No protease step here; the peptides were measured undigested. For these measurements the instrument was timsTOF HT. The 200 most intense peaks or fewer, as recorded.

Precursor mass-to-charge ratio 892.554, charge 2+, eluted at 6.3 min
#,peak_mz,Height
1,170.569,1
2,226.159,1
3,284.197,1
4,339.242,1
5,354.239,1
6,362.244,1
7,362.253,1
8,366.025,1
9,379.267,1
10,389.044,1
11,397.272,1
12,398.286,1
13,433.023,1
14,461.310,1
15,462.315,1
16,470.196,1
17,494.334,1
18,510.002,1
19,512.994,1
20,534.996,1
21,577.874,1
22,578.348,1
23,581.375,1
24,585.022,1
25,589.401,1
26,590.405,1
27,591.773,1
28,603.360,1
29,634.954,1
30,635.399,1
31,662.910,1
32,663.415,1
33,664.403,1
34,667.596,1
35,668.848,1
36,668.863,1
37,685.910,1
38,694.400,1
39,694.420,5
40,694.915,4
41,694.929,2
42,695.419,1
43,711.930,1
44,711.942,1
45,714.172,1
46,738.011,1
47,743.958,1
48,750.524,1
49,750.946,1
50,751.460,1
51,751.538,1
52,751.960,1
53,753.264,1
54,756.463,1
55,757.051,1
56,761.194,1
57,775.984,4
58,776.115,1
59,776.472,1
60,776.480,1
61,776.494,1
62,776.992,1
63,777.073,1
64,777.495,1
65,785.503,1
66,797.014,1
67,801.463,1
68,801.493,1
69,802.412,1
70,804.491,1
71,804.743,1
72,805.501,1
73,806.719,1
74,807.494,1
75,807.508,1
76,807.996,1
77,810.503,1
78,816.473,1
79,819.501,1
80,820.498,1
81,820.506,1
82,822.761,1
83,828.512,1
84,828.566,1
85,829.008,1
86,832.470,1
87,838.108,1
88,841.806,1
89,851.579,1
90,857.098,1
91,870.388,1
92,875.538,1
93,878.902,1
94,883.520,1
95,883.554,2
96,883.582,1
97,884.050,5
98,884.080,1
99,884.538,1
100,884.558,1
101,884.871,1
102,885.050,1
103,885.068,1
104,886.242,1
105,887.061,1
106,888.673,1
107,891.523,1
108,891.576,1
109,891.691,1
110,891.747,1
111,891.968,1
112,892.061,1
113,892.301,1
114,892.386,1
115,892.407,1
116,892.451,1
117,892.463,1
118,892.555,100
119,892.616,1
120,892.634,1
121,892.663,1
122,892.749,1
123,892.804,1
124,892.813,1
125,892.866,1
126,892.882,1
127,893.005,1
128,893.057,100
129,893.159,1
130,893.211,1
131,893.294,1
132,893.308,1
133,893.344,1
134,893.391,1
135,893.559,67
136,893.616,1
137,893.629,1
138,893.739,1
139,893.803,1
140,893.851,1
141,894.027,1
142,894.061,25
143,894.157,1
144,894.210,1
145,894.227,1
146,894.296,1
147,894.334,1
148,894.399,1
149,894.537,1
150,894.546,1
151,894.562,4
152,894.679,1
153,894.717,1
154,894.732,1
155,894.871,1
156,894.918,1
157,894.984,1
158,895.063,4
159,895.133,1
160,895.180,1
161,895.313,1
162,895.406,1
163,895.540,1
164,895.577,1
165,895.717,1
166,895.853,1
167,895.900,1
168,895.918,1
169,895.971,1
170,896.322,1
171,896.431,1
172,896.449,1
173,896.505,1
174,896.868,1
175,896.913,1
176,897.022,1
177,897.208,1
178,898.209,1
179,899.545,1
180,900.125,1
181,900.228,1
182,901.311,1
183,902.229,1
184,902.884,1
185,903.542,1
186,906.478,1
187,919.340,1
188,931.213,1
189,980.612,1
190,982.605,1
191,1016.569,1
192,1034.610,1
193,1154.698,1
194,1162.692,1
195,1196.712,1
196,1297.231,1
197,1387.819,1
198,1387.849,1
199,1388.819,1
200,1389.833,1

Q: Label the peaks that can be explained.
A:
y3 +KSK 362.244
y4 +V 461.310
y5 +K 589.401
y7 +SQ 804.491
y10 +KTE 1162.692
y12 +PK 1387.819
y12^2 694.420
y13^2 +L 750.946
y14^2 +L 807.494
b3 +AVL 284.197
b5 +LP 494.334
b7 +KK 750.524
b8 +T 851.579
b9 +E 980.612
b13^2 711.942
b14^2 +K 775.984
b15^2 +S 819.501
y9-H2O 1016.569
y12-NH3^2 685.910
b4-H2O 379.267
b15-H2O^2 810.503
precursor-H2O^2 883.554
precursor-NH3^2 884.050
precursor^2 892.555
LPK internal 339.242
b14^2 13C 776.480
precursor-NH3^2 13C 884.558
y12 13C 1388.819
y12 13C2 1389.833

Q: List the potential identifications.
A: {"AVLLPKKTESQKVKSK": 0.99}

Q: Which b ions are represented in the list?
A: b3, b5, b7, b8, b9, b13, b14 and b15.

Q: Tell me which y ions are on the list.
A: y3, y4, y5, y7, y10, y12, y13 and y14.

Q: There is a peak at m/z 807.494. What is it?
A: That's y14^2 at m/z 807.494, in other words the last 14 residues (LLPKKTESQKVKSK), charge 2+.

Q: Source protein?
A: Histone H2A.J (H2aj, Q8R1M2), residues 114 to 129.